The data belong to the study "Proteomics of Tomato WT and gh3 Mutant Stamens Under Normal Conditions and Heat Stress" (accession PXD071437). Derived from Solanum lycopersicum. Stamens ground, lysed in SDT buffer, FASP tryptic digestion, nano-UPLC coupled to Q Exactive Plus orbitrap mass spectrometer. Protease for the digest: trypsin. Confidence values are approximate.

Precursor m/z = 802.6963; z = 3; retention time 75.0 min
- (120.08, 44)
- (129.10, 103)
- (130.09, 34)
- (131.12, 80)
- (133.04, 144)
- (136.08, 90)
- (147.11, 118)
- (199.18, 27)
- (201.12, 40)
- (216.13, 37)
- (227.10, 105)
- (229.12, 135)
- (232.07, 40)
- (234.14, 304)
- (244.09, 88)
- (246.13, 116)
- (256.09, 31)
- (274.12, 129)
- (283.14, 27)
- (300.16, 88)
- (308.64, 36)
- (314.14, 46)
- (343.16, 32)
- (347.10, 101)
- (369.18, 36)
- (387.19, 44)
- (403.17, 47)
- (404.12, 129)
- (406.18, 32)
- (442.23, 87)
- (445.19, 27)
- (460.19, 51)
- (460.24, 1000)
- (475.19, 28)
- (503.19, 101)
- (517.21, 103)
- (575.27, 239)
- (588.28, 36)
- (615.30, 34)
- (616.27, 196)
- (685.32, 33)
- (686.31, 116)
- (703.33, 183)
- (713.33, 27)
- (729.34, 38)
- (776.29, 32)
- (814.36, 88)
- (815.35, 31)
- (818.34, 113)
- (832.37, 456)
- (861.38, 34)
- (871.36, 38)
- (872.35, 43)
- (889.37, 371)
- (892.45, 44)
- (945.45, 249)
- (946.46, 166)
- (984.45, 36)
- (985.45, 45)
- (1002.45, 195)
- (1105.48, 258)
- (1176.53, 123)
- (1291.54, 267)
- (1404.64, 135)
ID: LC[+57.0215]DQVSDAILDAC[+57.0215]LEQDPESK
Conf.: confident, 99%
Other candidates: -
Mods: carbamidomethylation on C2 and carbamidomethylation on C13 | Calculated monoisotopic mass: 2405.0727 Da | Precursor error: -2.3 ppm | Share of listed intensity explained: 87% | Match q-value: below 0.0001 | Precursor neutral mass: 2405.067 Da | Order not fixed by the main ion series: L1-C2, D3-Q4, S6-D7, P18-E19
Peaks accounted for: 147.11 y1 +K, 234.14 y2 +S, 460.24 y4 +PE, 575.27 y5 +D, 703.33 y6 +Q, 832.37 y7 +E, 945.45 y8 +L, 1105.48 y9 +C[+57.0215], 1176.53 y10 +A, 1291.54 y11 +D, 1404.64 y12 +L, 274.12 b2 +LC[+57.0215], 517.21 b4 +DQ, 616.27 b5 +V, 818.34 b7 +SD, 889.37 b8 +A, 1002.45 b9 +I, 129.10 y1-H2O, 130.09 y1-NH3, 216.13 y2-H2O, 442.23 y4-H2O, 685.32 y6-H2O, 686.31 y6-NH3, 343.16 y6-H2O++, 814.36 y7-H2O, 871.36 b8-H2O, 872.35 b8-NH3, 984.45 b9-H2O, 246.13 a2, 588.28 a5, 861.38 a8, 201.12 int LD-CO, 227.10 int PE, 229.12 int LD, 232.07 int AC[+57.0215], 244.09 int DQ, 300.16 int DAI, 314.14 int PES, 347.10 int DAC[+57.0215], 387.19 int SDAI, 404.12 int C[+57.0215]DQ, 460.19 int LDAC[+57.0215], 503.19 int C[+57.0215]DQV, 133.04 immonium C(cam)